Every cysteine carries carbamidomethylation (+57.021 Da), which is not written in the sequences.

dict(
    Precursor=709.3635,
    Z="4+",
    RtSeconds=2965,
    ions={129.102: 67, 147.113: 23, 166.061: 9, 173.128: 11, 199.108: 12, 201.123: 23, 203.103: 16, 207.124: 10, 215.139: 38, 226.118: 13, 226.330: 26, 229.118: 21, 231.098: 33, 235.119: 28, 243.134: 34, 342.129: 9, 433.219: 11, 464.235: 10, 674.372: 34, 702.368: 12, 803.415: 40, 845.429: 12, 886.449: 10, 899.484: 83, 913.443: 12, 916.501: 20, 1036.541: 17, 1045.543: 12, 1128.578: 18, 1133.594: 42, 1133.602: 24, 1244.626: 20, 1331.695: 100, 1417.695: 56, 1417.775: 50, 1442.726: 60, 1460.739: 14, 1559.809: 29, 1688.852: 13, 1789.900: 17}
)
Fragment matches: 147.113 is y1; 464.235 is y4; 674.372 is y6; 899.484 is y8; 1036.541 is y9; 1133.594 is y10; 1331.695 is y12; 1460.739 is y13; 1559.809 is y14; 1688.852 is y15; 1789.900 is y16; 243.134 is b2; 702.368 is b6; 803.415 is b7; 916.501 is b8; 1045.543 is b9; 129.102 is y1-H2O; 1442.726 is y13-H2O; 886.449 is y16-H2O++; 1128.578 is b10-H2O; 215.139 is a2; 173.128 is int(LS-CO); 199.108 is int(PT); 201.123 is int(LS); 203.103 is int(ET-CO); 207.124 is int(PH-CO); 226.118 is int(PQ); 229.118 is int(EV); 231.098 is int(ET); 235.119 is int(PH); 433.219 is int(PTPH)
Best hit: LETKTETIETEVEPTPHPQPLSTEK
Probability: 99%
Error: +0.6 ppm
Cleavages seen: 15 of 24
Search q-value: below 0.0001
Stretches of unproven order: L1-E2, T3-E6, P14-T15, P18-Q19, P20-L21, S22-E24

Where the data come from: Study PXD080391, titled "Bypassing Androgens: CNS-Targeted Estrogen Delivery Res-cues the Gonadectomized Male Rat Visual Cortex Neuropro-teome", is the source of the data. The sample derives from Rattus norvegicus. Sample details: strain: Brown Norway; material: visual cortex; treatment: orchiectomy. The digesting enzyme was trypsin. What were the spectra measured on? Orbitrap Exploris 480.